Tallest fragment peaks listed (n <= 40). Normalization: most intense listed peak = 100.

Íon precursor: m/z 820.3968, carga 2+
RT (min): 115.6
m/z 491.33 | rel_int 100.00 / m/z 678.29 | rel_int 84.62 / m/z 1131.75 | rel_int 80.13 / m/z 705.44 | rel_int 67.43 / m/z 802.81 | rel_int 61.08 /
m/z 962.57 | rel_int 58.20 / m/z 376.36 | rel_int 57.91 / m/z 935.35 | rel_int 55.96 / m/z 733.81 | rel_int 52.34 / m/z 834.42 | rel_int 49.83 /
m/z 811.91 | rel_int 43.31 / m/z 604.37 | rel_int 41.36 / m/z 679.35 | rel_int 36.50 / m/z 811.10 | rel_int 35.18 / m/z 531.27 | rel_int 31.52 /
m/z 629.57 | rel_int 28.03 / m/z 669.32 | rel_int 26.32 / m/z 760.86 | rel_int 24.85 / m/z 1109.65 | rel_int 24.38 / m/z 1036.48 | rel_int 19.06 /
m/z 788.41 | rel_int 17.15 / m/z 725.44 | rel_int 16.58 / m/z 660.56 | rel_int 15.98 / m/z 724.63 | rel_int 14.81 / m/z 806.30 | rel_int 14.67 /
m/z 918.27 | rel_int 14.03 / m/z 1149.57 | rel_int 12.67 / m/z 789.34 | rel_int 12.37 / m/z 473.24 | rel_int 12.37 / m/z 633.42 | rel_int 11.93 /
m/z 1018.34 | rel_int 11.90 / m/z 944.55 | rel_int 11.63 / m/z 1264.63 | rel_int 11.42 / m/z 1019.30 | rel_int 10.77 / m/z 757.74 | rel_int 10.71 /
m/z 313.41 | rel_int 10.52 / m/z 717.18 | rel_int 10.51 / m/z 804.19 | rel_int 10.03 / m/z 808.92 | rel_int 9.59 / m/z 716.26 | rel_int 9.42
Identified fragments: 376.36 y1 +K[TMT6plex]; 491.33 y2 +D; 604.37 y3 +L; 705.44 y4 +T; 834.42 y5 +E; 962.57 y6 +Q; 1109.65 y7 +F; 669.32 y9++ +NN; 733.81 y10++ +E; 531.27 b4; 678.29 b5 +F; 806.30 b6 +Q; 935.35 b7 +E; 1036.48 b8 +T; 1149.57 b9 +L; 1264.63 b10 +D; 944.55 y6-H2O; 660.56 y9-H2O++; 788.41 b6-H2O; 918.27 b7-NH3; 1018.34 b8-H2O; 811.10 precursor-H2O++; 679.35 b5 isotope
Rank 1: [Acetyl]-MENNFQETLDK[TMT6plex] - 99%
Chemical formula: C67[13C]4H111N16[15N]O25S
Mass error: +1.7 ppm
Bonds covered: 9 of 10
Protein: Late endosomal/lysosomal adaptor and MAPK and MTOR activator 5 (PAPYR_3129, A0ABQ8UMV4)
Neutral mass: 1638.779 Da

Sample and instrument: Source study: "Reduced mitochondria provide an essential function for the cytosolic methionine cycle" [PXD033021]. The sample was prepared from Paratrimastix pyriformis. Recorded for this sample: material: cells; tmt channels: differential centrifugation subcellular fractions (LOPIT). The digest was prepared with trypsin. Tandem mass spectra were obtained on Orbitrap Fusion by means of CID fragmentation. Expect fragment mass errors of up to 0.5 m/z.